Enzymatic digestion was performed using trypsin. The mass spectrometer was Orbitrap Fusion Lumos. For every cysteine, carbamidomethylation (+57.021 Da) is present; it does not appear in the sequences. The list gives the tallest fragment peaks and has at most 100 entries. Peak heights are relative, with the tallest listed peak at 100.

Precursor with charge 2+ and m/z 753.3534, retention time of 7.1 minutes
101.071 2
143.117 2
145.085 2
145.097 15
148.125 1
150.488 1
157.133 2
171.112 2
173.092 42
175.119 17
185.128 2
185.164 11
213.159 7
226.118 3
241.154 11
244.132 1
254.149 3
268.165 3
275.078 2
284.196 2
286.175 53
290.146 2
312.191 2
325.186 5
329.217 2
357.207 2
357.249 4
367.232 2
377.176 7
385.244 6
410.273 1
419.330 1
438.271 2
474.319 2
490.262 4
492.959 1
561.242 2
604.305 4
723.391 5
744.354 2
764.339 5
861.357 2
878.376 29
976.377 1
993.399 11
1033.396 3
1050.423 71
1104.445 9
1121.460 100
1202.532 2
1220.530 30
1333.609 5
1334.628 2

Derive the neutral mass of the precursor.
Neutral mass: 1504.692 Da; formula: (m/z − 1.00728) × 2.

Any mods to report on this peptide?
No, there is none to report.

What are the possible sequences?
TALVAGDNCNLSDR, 99%

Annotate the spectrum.
1121.460,y10
1050.423,y9
286.175,b3
173.092,b2
1220.530,y11
878.376,y7
175.119,y1
145.097,a2
185.164,internal-LV-CO
993.399,y8
377.176,y3
213.159,internal-LV
385.244,b4
764.339,y6
1333.609,y12
357.249,a4
490.262,y4
604.305,y5
268.165,b3-H2O
1033.396,y9-NH3
284.196,internal-ALV
367.232,b4-H2O
143.117,internal-VA-CO
861.357,y7-NH3
290.146,y2
275.078,internal-NC
438.271,b5-H2O
157.133,internal-AL-CO
185.128,internal-AL
744.354,precursor-H2O++
171.112,internal-VA
976.377,y8-NH3

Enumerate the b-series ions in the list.
b2, b3 and b4.

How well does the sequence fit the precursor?
Against the calculated m/z of 753.3543, the error is -1.2 ppm.

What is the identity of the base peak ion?
The peak at m/z 1121.460 comes from y10, that is, the last 10 residues (AGDNCNLSDR), charge 1+.